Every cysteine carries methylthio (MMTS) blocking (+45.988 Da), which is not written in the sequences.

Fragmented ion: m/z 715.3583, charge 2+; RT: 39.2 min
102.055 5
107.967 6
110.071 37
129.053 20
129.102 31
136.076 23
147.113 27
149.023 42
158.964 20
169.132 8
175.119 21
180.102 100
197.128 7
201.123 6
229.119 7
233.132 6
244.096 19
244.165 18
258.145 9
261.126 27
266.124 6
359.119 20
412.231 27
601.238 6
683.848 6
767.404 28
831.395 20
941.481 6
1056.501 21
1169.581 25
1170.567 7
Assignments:
m/z 147.113: y1 +K
m/z 412.231: y3 +HQ
m/z 767.404: y6 +NLQ
m/z 941.481: y8 +SS
m/z 1056.501: y9 +D
m/z 1169.581: y10 +L
m/z 261.126: b2 +IM[Oxidation]
m/z 129.102: y1-H2O
m/z 258.145: y2-NH3
m/z 197.128: b2-CH4SO
m/z 233.132: a2
m/z 110.071: H immonium
Proposed peptides: {"IM[Oxidation]LDSSNLQHQK": 0.99}
Chemical formula: C59H100N18O21S
Monoisotopic mass: 1428.7031 Da
Precursor mass error: -0.7 ppm
Matched intensity: 41%
Bond coverage: 6 of 11
From protein: Exosome complex exonuclease RRP44 (DIS3, Q9Y2L1)
Protein positions: 911-922
Protein's organism: Homo sapiens
Observed mass: 1428.702 Da
Residues the ladder does not order: I1-M2, N7-Q9, H10-Q11

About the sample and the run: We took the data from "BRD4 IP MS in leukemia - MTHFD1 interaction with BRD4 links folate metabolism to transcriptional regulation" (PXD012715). The sample under study is from Homo sapiens. Sample details: material: nuclear extract of leukemia cells; extract: BRD4 immunopurification, on-bead digest. enzyme=trypsin. Instrument: Q Exactive, HCD.